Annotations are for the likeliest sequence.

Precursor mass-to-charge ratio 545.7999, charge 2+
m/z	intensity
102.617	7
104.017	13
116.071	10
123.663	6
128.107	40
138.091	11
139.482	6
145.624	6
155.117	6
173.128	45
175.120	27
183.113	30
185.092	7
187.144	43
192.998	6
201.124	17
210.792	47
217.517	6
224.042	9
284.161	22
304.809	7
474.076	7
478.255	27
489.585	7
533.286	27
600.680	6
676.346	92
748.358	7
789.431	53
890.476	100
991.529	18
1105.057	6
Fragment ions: {"175.120": "y1", "533.286": "y4", "676.346": "y5", "789.431": "y6", "890.476": "y7", "991.529": "y8", "201.124": "b2", "183.113": "b2-H2O", "284.161": "b3-H2O", "173.128": "a2"}
Peptide: VTTLE[Methyl]NMIR - 90%
Modified residues: methylation on E5; Formula: C46H83N13O15S; Theoretical neutral mass: 1089.5852 Da; Bonds covered: 6 of 8; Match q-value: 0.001; Protein's organism: Bacillus subtilis; Measured neutral mass: 1089.585 Da; Order taken from the database: N6-I8

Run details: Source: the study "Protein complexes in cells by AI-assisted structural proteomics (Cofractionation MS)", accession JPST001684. Sample species: Bacillus subtilis subsp. subtilis str. 168. Sample details: strain: 168. Digestion was done with trypsin. Spectra were acquired on Q Exactive.